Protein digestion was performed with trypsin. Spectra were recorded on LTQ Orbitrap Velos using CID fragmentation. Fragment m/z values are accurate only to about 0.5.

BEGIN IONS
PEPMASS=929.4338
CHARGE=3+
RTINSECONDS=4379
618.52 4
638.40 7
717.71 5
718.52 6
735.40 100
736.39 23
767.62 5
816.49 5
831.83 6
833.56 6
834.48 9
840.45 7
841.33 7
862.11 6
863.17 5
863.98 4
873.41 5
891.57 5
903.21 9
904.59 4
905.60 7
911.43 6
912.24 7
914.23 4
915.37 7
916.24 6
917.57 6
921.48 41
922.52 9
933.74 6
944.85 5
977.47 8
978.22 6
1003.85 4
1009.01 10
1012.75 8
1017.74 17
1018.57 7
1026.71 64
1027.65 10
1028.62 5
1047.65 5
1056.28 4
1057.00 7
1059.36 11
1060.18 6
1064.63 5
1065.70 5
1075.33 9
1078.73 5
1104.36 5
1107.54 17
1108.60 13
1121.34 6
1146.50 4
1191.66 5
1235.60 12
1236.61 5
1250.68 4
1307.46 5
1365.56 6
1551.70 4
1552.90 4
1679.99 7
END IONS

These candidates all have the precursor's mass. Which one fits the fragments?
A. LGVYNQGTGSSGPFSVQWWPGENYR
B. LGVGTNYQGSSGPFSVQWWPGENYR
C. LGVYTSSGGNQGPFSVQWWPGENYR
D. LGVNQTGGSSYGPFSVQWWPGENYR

Answer A: LGVYNQGTGSSGPFSVQWWPGENYR. b and y ions matched to peaks: 17 for A, 15 for B, 13 for C and 14 for D.

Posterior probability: 0.99
Ions assigned: {"638.40": "y5", "735.40": "y6", "736.39": "y6 13C", "816.49": "b8-NH3", "840.45": "b17 2+", "862.11": "y14 2+", "873.41": "b9-NH3", "905.60": "y15 2+", "921.48": "y7", "922.52": "y7 13C", "1017.74": "b19-H2O 2+", "1026.71": "b19 2+", "1064.63": "b11", "1075.33": "b20 2+", "1107.54": "y8", "1108.60": "y8 13C", "1235.60": "y9", "1236.61": "y9 13C", "1679.99": "b17"}